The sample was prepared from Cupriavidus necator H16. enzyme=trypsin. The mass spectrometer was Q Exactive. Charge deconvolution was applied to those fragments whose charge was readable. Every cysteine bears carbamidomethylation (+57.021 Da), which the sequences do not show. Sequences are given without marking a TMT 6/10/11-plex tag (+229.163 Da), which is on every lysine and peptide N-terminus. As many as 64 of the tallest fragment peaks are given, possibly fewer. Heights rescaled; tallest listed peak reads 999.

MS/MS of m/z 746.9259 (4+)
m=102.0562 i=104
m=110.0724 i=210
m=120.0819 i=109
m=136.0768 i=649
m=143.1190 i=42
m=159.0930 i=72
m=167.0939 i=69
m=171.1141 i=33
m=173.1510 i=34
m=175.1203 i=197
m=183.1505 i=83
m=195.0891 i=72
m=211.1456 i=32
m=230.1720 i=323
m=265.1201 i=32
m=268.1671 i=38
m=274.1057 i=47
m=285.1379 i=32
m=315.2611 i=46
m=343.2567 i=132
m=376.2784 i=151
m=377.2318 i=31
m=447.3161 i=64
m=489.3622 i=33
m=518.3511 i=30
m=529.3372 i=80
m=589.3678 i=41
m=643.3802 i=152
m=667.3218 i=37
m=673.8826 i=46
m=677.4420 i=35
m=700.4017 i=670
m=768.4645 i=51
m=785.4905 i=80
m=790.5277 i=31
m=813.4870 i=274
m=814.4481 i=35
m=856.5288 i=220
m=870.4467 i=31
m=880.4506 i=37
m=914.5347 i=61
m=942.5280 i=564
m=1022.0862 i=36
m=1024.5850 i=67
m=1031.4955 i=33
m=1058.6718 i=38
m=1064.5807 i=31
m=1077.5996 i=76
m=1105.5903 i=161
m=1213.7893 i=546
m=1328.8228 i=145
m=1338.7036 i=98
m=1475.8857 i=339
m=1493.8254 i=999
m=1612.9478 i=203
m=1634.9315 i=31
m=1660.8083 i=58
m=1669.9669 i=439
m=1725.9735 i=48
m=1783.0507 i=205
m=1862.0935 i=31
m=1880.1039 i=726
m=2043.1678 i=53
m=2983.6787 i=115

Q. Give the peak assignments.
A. {"102.0562": "immonium E", "110.0724": "immonium H", "120.0819": "immonium F", "136.0768": "immonium Y", "143.1190": "GI-CO internal", "159.0930": "immonium W", "167.0939": "GH-CO internal", "171.1141": "GI internal", "175.1203": "y1", "183.1505": "PL-CO internal", "195.0891": "GH internal", "211.1456": "PL internal", "230.1720": "whole tag", "268.1671": "PLG internal", "285.1379": "HF internal", "315.2611": "a1", "343.2567": "b1", "529.3372": "b2", "589.3678": "y5", "643.3802": "b3", "667.3218": "PLGHFD internal", "700.4017": "b4", "785.4905": "a5", "813.4870": "b5", "856.5288": "y8", "914.5347": "a6", "942.5280": "b6", "1022.0862": "y16++", "1077.5996": "y17-H2O++", "1105.5903": "b7", "1213.7893": "y9", "1328.8228": "y10", "1475.8857": "y11", "1612.9478": "y12", "1669.9669": "y13", "1783.0507": "y14", "1862.0935": "y15-H2O", "1880.1039": "y15", "2043.1678": "y16"}

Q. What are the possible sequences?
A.
- LWNGIEYPLGHFDKPAVTLTVR (0.90)
- LWNGIEYPLGHFDKAPVTLTVR (0.05)
These differ by one swap of neighbours.

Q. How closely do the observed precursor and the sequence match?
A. The error is +1.9 ppm, given a calculated m/z of 746.9245.

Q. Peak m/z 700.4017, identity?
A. Peak at m/z 700.4017, assigned b4: the first 4 residues (LWNG), charge 1+.